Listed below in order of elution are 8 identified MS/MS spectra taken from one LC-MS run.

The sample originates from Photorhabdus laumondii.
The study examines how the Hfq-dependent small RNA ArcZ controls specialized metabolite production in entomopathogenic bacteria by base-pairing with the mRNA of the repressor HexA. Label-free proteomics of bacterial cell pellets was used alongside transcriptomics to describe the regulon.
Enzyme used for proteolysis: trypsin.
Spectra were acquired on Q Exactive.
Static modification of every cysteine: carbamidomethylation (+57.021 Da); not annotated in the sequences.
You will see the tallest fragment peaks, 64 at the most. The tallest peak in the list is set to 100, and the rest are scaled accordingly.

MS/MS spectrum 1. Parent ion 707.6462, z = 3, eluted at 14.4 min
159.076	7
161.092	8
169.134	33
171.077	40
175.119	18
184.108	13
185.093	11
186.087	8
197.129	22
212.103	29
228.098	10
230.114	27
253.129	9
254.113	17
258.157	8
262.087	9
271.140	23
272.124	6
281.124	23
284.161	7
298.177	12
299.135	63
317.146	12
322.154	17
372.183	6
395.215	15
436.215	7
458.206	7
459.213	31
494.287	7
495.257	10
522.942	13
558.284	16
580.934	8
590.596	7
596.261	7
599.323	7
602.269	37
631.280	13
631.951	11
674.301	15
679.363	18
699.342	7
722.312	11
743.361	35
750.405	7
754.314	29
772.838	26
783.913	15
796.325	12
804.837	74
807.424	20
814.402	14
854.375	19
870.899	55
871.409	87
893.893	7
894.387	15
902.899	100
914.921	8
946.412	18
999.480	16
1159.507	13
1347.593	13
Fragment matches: 175.119 y1 +R, 322.154 y2 +M(+15.99), 459.213 y3 +H, 558.284 y4 +V, 743.361 y6 +GQ, 372.183 y6++, 814.402 y7 +A, 436.215 y8++ +G, 999.480 y9 +Q, 1159.507 y10 +C, 1347.593 y12 +ST, 674.301 y12++, 754.314 y13++ +C, 804.837 y14++ +T, 854.375 y15++ +V, 902.899 y16++ +P, 946.412 y17++ +S, 631.280 y17+++, 230.114 b3 +AGT, 317.146 b4 +S, 258.157 y2-CH4SO, 395.215 y3-CH4SO, 494.287 y4-CH4SO, 679.363 y6-CH4SO, 750.405 y7-CH4SO, 807.424 y8-CH4SO, 722.312 y13-CH4SO++, 772.838 y14-CH4SO++, 796.325 y14-NH3++, 870.899 y16-CH4SO++, 893.893 y16-H2O++, 894.387 y16-NH3++, 212.103 b3-H2O, 299.135 b4-H2O, 495.257 b6-H2O, 159.076 int(GT), 169.134 int(PV-CO), 185.093 int(SP), 186.087 int(QG), 197.129 int(PV), 262.087 int(TC), 284.161 int(SPV), 298.177 int(PVT), 458.206 int(PVTC), 871.409 y16-CH4SO++ 13C
ID: AGTSPVTCSTCQGAGQVHM(+15.99)R
Assignment confidence: 0.99

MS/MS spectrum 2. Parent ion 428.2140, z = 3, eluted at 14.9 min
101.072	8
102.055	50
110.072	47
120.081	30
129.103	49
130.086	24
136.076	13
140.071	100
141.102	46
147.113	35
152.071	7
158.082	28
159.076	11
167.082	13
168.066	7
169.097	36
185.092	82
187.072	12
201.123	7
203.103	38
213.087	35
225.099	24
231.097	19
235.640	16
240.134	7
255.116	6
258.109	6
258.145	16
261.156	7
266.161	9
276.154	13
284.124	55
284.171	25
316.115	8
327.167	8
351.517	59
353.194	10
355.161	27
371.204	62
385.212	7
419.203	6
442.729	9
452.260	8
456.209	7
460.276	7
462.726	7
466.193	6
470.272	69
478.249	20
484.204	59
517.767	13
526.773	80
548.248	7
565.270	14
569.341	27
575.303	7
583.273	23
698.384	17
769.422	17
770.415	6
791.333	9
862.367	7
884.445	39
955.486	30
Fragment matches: 147.113 y1 +K, 284.171 y2 +H, 371.204 y3 +S, 470.272 y4 +V, 235.640 y4++, 569.341 y5 +V, 698.384 y6 +E, 769.422 y7 +A, 385.212 y7++, 884.445 y8 +D, 442.729 y8++, 955.486 y9 +A, 478.249 y9++, 526.773 y10++ +P, 351.517 y10+++, 231.097 b2 +ET, 129.103 y1-H2O, 130.086 y1-NH3, 266.161 y2-H2O, 353.194 y3-H2O, 452.260 y4-H2O, 517.767 y10-H2O++, 213.087 b2-H2O, 102.055 a1, 203.103 a2, 141.102 int(PA-CO), 159.076 int(AD-CO), 169.097 int(PA), 187.072 int(AD), 225.099 int(SH), 258.109 int(ADA), 284.124 int(PAD), 316.115 int(DAE), 355.161 int(PADA), 484.204 int(PADAE), 583.273 int(PADAEV), 110.072 imm. H, 770.415 y7 13C
ID: ETPADAEVVSHK
Assignment confidence: 0.99

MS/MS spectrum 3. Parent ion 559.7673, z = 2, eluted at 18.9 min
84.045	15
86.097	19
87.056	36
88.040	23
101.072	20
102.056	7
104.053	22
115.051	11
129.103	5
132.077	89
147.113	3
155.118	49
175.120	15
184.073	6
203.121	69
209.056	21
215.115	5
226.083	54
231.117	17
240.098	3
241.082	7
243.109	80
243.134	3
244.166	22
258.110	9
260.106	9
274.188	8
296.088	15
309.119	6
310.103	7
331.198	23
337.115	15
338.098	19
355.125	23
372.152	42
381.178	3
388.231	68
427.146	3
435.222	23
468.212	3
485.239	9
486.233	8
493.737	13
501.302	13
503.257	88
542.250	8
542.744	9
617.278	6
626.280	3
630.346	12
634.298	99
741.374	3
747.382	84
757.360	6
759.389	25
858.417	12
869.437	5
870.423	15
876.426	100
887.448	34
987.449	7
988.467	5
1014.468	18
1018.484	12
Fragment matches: 175.120 y1 +R, 485.239 y3 +FY, 634.298 b5, 468.212 y3-NH3, 617.278 b5-NH3, 84.045 imm. E-H2O, 87.056 imm. N, 88.040 imm. D, 102.056 imm. E
ID: KNFEDFYR
Assignment confidence: 0.90
Likely also present: VMQEEGLSPK, charge 2, m/z 559.28; its peaks: 147.113 y1, 231.117 b2, 244.166 y2, 331.198 y3, 501.302 y5, 630.346 y6, 759.389 y7, 887.448 y8, 1018.484 y9

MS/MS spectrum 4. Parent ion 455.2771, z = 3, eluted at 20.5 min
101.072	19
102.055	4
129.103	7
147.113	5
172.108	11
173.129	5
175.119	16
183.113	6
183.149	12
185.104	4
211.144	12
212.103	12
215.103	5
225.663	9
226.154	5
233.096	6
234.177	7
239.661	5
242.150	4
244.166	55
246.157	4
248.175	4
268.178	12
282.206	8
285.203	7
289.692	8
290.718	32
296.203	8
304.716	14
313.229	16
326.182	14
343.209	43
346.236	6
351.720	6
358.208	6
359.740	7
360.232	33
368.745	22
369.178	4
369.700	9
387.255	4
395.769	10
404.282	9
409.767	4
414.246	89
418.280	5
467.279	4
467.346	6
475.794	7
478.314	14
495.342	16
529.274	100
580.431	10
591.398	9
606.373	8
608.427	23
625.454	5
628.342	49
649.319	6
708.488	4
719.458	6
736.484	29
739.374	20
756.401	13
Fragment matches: 175.119 y1 +R, 246.157 y2 +A, 343.209 y3 +P, 172.108 y3++, 414.246 y4 +A, 529.274 y5 +D, 628.342 y6 +V, 756.401 y7 +Q, 285.203 b2 +KR, 495.342 b4 +PL, 248.175 b4++, 608.427 b5 +L, 304.716 b5++, 736.484 b6 +Q, 368.745 b6++, 418.280 b7++ +V, 475.794 b8++ +D, 326.182 y3-NH3, 739.374 y7-NH3, 369.700 y7-H2O++, 268.178 b2-NH3, 478.314 b4-NH3, 239.661 b4-NH3++, 591.398 b5-NH3, 296.203 b5-NH3++, 719.458 b6-NH3, 359.740 b6-H2O++, 360.232 b6-NH3++, 409.767 b7-NH3++, 467.279 b8-NH3++, 467.346 a4, 580.431 a5, 708.488 a6, 183.149 int(PL-CO), 211.144 int(PL), 215.103 int(VD), 242.150 int(LQ), 101.072 imm. Q
ID: KRPLLQVDAPAR
Assignment confidence: 0.99

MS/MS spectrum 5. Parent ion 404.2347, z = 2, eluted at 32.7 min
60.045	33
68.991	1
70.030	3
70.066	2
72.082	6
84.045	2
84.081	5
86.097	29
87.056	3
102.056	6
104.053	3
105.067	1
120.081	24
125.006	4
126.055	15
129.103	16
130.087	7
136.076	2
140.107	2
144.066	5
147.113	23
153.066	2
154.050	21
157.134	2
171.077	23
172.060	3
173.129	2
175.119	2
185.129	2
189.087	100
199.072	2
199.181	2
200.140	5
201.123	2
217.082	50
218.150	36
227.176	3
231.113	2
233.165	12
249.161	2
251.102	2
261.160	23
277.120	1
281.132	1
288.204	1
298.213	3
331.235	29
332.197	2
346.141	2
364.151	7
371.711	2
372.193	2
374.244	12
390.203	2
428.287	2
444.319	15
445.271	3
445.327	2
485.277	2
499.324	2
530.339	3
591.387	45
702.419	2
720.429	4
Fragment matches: 147.113 y1 +K, 218.150 y2 +A, 331.235 y3 +L, 444.319 y4 +L, 591.387 y5 +F, 720.429 y6 +E, 217.082 b2 +SE, 364.151 b3 +F, 129.103 y1-H2O, 130.087 y1-NH3, 200.140 y2-H2O, 201.123 y2-NH3, 702.419 y6-H2O, 199.072 b2-H2O, 346.141 b3-H2O, 60.045 a1, 189.087 a2, 157.134 int(LA-CO), 185.129 int(LA), 199.181 int(LL-CO), 227.176 int(LL), 233.165 int(FL-CO), 261.160 int(FL), 277.120 int(EF), 298.213 int(LLA), 372.193 int(EFL-H2O), 374.244 int(FLL), 390.203 int(EFL), 84.045 imm. E-H2O, 84.081 imm. K-NH3, 86.097 imm. L/I, 102.056 imm. E, 120.081 imm. F, 445.327 y4 13C
ID: SEFLLAK
Assignment confidence: 0.99

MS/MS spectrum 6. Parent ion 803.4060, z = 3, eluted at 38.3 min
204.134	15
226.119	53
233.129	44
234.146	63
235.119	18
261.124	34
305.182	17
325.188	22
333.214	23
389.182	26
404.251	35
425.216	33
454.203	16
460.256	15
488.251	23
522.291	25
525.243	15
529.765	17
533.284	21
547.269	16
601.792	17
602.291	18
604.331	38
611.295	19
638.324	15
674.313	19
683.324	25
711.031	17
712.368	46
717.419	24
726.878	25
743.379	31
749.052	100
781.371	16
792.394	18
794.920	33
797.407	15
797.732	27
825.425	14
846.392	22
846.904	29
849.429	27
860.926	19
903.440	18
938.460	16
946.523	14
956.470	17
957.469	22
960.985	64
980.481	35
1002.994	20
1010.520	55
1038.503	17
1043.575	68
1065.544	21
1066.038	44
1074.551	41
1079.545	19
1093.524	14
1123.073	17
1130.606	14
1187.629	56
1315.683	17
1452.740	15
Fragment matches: 234.146 y2 +SK, 333.214 y3 +V, 404.251 y4 +A, 604.331 y6 +AE, 717.419 y7 +I, 946.523 y9 +TQ, 1043.575 y10 +P, 522.291 y10++, 1130.606 y11 +S, 1187.629 y12 +G, 1315.683 y13 +Q, 1452.740 y14 +H, 726.878 y14++, 792.394 y15++ +M, 860.926 y16++ +H, 960.985 y18++ +SL, 1010.520 y19++ +V, 1074.551 y20++ +Q, 1123.073 y21++ +P, 749.052 y21+++, 261.124 b2 +YP, 389.182 b3 +Q, 488.251 b4 +V, 825.425 b7 +SLH, 956.470 b8 +M, 1093.524 b9 +H, 547.269 b9++, 611.295 b10++ +Q, 683.324 b12++ +GS, 938.460 b17++, 1002.994 b18++ +E, 1038.503 b19++ +A, 1065.544 y20-H2O++, 1066.038 y20-NH3++, 602.291 b10-H2O++, 674.313 b12-H2O++, 233.129 a2, 460.256 a4, 797.407 precursor-H2O+++, 797.732 precursor-NH3+++, 226.119 int(PQ), 325.188 int(PQV)
ID: YPQVSLHMHQGSPTQIAEAVSK
Assignment confidence: 0.99

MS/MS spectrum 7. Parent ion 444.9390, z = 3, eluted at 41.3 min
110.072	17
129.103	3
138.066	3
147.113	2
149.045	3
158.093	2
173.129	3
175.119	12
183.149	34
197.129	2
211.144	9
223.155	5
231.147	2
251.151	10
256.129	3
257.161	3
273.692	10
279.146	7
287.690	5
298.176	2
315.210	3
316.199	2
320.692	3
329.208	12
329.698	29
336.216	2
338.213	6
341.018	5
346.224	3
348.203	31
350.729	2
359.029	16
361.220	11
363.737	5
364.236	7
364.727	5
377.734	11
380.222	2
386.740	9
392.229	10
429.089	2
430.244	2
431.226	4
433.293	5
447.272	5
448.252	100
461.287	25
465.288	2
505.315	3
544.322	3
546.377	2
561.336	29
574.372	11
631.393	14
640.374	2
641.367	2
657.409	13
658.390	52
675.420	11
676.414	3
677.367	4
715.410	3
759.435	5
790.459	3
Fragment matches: 175.119 y1 +R, 361.220 y3 +SV, 448.252 y4 +S, 561.336 y5 +I, 658.390 y6 +P, 329.698 y6++, 759.435 y7 +T, 380.222 y7++, 211.144 b2 +PI, 348.203 b3 +H, 461.287 b4 +I, 231.147 b4++, 574.372 b5 +L, 287.690 b5++, 675.420 b6 +T, 338.213 b6++, 386.740 b7++ +P, 158.093 y1-NH3, 257.161 y2-NH3, 430.244 y4-H2O, 431.226 y4-NH3, 640.374 y6-H2O, 641.367 y6-NH3, 320.692 y6-H2O++, 657.409 b6-H2O, 329.208 b6-H2O++, 377.734 b7-H2O++, 183.149 a2, 433.293 a4, 546.377 a5, 223.155 int(IH-CO), 251.151 int(IH), 298.176 int(PIS), 364.236 int(IHI), 465.288 int(HILT), 110.072 imm. H, 676.414 b6 13C
ID: PIHILTPISSVR
Assignment confidence: 0.90

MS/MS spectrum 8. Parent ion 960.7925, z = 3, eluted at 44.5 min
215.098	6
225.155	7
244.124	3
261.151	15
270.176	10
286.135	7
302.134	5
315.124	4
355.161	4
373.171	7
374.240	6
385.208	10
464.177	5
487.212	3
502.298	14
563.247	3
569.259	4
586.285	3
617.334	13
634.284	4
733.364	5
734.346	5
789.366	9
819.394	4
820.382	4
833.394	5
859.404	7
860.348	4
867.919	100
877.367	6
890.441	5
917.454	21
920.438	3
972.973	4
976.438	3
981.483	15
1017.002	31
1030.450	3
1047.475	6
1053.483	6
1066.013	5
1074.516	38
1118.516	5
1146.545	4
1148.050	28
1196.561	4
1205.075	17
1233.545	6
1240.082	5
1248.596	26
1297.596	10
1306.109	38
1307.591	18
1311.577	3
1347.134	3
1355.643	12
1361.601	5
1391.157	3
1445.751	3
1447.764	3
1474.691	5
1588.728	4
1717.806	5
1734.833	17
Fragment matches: 374.240 y3 +LNK, 502.298 y4 +Q, 833.394 y7 +TDD, 1053.483 y9 +GY, 1311.577 y11 +EE, 734.346 y12++ +R, 819.394 y14++ +GL, 1734.833 y15 +P, 867.919 y15++, 917.454 y16++ +V, 981.483 y17++ +Q, 1017.002 y18++ +A, 1074.516 y19++ +D, 1148.050 y20++ +F, 1205.075 y21++ +N, 1248.596 y22++ +S, 1306.109 y23++ +D, 1355.643 y24++ +V, 1391.157 y25++ +A, 385.208 b4, 586.285 b6 +SN, 1047.475 b10, 1146.545 b11 +V, 1717.806 y15-NH3, 859.404 y15-NH3++, 972.973 y17-NH3++, 1196.561 y21-NH3++, 1240.082 y22-NH3++, 1297.596 y23-NH3++, 1347.134 y24-NH3++, 569.259 b6-NH3, 1030.450 b10-NH3, 1066.013 b20-H2O++, 302.134 int(VDS), 373.171 int(AVDS), 464.177 int(DSNF)
ID: VAVDSNFDAQVPGLREEGYTDDQLNK
Assignment confidence: 0.99